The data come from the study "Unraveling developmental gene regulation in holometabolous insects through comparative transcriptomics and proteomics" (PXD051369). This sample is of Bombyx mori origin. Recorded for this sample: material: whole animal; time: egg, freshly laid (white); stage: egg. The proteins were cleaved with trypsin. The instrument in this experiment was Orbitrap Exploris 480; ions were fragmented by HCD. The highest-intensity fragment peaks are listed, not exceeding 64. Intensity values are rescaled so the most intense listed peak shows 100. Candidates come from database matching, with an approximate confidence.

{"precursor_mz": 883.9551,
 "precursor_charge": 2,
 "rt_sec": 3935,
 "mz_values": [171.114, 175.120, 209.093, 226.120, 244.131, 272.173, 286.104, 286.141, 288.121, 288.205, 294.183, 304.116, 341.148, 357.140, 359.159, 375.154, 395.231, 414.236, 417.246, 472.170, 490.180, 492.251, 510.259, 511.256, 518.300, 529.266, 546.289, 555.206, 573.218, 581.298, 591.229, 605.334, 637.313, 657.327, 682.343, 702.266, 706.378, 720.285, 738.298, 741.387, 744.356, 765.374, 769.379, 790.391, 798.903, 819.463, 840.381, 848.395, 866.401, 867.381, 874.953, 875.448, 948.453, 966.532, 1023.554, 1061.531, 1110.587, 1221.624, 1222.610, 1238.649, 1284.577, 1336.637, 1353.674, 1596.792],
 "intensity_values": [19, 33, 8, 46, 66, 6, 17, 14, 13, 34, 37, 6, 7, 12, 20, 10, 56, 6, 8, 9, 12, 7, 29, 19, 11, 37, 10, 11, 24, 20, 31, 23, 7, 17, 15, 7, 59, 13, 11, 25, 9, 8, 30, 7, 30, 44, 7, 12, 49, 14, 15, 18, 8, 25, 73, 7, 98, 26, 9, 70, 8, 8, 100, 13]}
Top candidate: AVDKDQSGFITSTELR (0.99)
Chemical formula: C75H123N21O28 | Precursor error: +6.2 ppm | Share of listed intensity explained: 63% | Bond coverage: 14 of 15 | Measured neutral mass: 1765.896 Da
Assigned peaks:
1353.674,y_12
1110.587,y_10
1023.554,y_9
1238.649,y_11
244.131,int(DK)
706.378,y_6
819.463,y_7
529.266,b_5
288.205,y_2
175.120,y_1
798.903,y_14++
1221.624,y_11-NH3
741.387,y_13++
966.532,y_8
605.334,y_5
359.159,int(DKD)
171.114,b_2
511.256,b_5-H2O
875.448,parent-NH3++
657.327,b_6
874.953,parent-H2O++
286.141,b_3
1596.792,y_14
518.300,y_4
744.356,b_7
1336.637,y_12-NH3
948.453,b_9
417.246,y_3
1061.531,b_10
790.391,y_14-NH3++
414.236,b_4